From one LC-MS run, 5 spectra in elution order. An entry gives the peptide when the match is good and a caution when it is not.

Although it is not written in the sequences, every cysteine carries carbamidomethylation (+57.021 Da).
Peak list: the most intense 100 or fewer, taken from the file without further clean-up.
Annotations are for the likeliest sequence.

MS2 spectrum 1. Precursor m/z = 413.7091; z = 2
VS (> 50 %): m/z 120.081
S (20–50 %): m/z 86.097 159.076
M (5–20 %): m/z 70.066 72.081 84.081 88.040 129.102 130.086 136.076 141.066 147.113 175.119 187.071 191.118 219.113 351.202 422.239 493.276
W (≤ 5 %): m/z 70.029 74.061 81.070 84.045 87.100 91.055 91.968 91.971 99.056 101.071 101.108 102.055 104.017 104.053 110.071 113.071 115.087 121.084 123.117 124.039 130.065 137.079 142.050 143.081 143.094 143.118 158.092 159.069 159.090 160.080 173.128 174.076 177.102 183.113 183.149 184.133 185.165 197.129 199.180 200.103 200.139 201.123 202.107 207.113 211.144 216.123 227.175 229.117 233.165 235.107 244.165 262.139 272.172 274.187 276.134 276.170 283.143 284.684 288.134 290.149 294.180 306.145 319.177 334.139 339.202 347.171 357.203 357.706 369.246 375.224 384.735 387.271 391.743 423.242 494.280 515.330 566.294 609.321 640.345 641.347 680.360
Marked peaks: -
Sequence: no confident match
Observed mass: 825.404 Da

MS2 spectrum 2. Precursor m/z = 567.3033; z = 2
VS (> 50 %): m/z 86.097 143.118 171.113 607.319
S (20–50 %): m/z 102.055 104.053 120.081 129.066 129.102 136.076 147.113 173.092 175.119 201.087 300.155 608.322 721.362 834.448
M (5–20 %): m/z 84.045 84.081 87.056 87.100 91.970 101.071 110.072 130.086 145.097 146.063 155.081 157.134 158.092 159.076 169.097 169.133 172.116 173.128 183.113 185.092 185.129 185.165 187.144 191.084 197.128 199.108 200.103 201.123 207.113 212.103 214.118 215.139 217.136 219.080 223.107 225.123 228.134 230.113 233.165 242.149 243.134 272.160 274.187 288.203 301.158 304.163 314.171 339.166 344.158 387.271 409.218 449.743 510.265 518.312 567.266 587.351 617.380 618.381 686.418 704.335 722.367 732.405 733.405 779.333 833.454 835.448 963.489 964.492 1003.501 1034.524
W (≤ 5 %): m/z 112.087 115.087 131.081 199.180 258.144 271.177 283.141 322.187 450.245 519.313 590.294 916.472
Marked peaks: immonium L/I at 86.10, b2 at 171.11, y5 at 607.32, a2 at 143.12, y1 at 175.12, b3 at 300.16, y6 at 721.36, immonium F at 120.08, y7 at 834.45, y5 M+1 at 608.32, immonium E at 102.06, internal EI-CO at 215.14, internal IN at 228.13, y6 M+1 at 722.37, y8 at 963.49, y5^2 at 304.16, immonium N at 87.06, y7 M+1 at 835.45, immonium E-H2O at 84.05, y8 M+1 at 964.49, y1-NH3 at 158.09, internal EI at 243.13, internal EI-H2O at 225.12, a3 at 272.16, b3 M+1 at 301.16, b2 M+1 at 172.12, immonium L/I M+1 at 87.10, y6-NH3 at 704.34, y5-NH3 at 590.29, y2 at 322.19, immonium R-NH3 at 112.09
Sequence: AVEINDGLFR (favoured, 80%) or something else (outside chance, 20%)
Observed mass: 1132.592 Da

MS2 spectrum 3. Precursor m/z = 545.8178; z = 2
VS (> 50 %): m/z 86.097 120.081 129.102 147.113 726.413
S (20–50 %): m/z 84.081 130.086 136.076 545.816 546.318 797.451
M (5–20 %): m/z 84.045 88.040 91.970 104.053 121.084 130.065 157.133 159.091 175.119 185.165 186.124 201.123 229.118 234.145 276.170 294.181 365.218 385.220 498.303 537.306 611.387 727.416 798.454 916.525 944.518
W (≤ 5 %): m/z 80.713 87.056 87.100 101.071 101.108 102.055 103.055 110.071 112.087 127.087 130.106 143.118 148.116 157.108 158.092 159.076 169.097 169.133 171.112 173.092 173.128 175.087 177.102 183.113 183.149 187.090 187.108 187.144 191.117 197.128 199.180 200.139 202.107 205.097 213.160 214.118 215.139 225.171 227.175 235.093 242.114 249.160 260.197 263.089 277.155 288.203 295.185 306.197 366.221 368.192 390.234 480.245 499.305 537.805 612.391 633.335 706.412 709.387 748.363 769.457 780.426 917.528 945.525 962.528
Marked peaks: immonium F at 120.08, immonium L/I at 86.10, y1 at 147.11, y1-H2O at 129.10, b6 at 726.41, precursor^2 at 545.82, y1-NH3 at 130.09, immonium K-NH3 at 84.08, precursor^2 M+1 at 546.32, b7 at 797.45, y2 at 294.18, b6 M+1 at 727.42, y3 at 365.22, b3 at 385.22, b4 at 498.30, a8 at 916.53, b7 M+1 at 798.45, b8 at 944.52, internal LD-CO at 201.12, y2-H2O at 276.17, b5 at 611.39, internal LD at 229.12, immonium F M+1 at 121.08, immonium D at 88.04, precursor-NH3^2 at 537.31, a8 M+1 at 917.53, b6-NH3 at 709.39, b8 M+1 at 945.53, immonium L/I M+1 at 87.10, immonium K at 101.11, immonium R-NH3 at 112.09, internal IL-CO at 199.18, y2 M+1 at 295.19, y1-H2O M+1 at 130.11, a7 at 769.46, y1 M+1 at 148.12, y4 at 480.25, b5^2 at 306.20, b3-NH3 at 368.19, y6 at 706.41, b4 M+1 at 499.31, y2-NH3 at 277.16, y3 M+1 at 366.22, b5 M+1 at 612.39, precursor-NH3^2 M+1 at 537.81, b7-NH3 at 780.43, internal IL at 227.18
Sequence: RLDILDAFK (probable, 90%)
Modifications: none
Monoisotopic mass: 1089.6182 Da
Error: +2.6 ppm
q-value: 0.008
Observed mass: 1089.621 Da

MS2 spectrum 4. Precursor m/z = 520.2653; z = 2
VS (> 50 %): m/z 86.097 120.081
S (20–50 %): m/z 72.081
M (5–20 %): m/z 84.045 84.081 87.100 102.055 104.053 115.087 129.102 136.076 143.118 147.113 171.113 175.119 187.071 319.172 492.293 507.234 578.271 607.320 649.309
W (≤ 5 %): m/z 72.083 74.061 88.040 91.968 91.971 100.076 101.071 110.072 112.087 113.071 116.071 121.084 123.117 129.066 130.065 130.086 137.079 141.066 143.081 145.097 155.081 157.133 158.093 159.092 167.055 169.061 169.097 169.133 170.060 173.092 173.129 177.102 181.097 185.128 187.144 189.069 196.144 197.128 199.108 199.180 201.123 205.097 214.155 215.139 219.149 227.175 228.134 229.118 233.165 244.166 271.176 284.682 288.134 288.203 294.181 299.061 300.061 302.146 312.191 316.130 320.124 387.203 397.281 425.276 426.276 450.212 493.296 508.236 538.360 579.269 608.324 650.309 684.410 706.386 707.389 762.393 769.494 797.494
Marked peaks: immonium L/I at 86.10, immonium F at 120.08, immonium V at 72.08, y1 at 175.12, y4 at 492.29, y5 at 607.32, immonium E-H2O at 84.05, a1 at 102.06, immonium L/I M+1 at 87.10, b2 at 187.07, y6 at 706.39, b2-H2O at 169.06, y5 M+1 at 608.32, y1-NH3 at 158.09, y4 M+1 at 493.30, immonium F M+1 at 121.08, immonium D at 88.04, immonium R-NH3 at 112.09, internal GF-CO at 177.10, b3-H2O at 316.13, internal GF at 205.10, y6 M+1 at 707.39, y2 at 288.20, y2-NH3 at 271.18, internal DGF at 320.12
Sequence: EGFVDGFLR (probable, 90%)
Modifications: none
Monoisotopic mass: 1038.5134 Da
Error: +2.5 ppm
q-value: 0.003
Observed mass: 1038.516 Da
Looks chimeric with: MKPTLLLLAAGMGSR/3 at m/z 520.30, with y3 at 319.17, y4 at 450.21, y5 at 507.23, y6 at 578.27, y7 at 649.31, b6 at 684.41, y8 at 762.39, b7 at 797.49

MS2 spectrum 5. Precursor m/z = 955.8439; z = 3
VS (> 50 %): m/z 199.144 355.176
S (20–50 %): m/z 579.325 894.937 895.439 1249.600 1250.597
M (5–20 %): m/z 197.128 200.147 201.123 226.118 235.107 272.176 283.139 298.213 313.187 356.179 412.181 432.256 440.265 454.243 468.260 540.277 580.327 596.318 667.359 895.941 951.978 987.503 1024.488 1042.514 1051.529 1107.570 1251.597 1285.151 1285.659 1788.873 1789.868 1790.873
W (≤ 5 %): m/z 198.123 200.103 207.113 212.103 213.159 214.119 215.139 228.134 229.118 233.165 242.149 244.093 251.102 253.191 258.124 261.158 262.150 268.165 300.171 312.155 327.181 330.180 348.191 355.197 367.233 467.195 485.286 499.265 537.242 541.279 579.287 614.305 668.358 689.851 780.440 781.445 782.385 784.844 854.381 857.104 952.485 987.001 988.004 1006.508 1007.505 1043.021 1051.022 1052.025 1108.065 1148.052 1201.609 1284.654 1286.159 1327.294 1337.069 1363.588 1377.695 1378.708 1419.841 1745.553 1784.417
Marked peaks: -
Sequence: not identified
Observed mass: 2864.510 Da

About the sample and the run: Protein cleavage by trypsin. Setup: Q Exactive, HCD.